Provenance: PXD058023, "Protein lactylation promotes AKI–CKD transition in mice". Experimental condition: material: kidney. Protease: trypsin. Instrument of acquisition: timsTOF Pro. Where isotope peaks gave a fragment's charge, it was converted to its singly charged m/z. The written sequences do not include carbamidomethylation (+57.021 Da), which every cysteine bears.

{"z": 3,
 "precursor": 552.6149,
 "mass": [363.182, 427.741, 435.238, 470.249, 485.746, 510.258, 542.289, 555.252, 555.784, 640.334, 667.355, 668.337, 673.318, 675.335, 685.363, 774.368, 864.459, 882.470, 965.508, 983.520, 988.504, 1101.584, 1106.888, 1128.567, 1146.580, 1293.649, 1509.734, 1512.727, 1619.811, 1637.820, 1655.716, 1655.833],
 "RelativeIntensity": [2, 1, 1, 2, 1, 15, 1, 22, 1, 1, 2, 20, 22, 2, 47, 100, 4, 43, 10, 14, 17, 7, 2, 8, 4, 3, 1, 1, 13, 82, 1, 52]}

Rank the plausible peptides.
RPDADLK[hydroxyisobutyryl]TYFTDK
Estimated confidence: high, 90%

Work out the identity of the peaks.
[(363.182, "y3"), (485.746, "y7-H2O^2+"), (510.258, "y4"), (542.289, "y8-H2O^2+"), (555.252, "b5"), (668.337, "b6"), (673.318, "y5"), (774.368, "y6"), (864.459, "b7-H2O"), (882.470, "b7"), (965.508, "b8-H2O"), (983.520, "b8"), (988.504, "y7"), (1101.584, "y8"), (1128.567, "b9-H2O"), (1146.580, "b9"), (1293.649, "b10"), (1509.734, "b12"), (1655.833, "p")]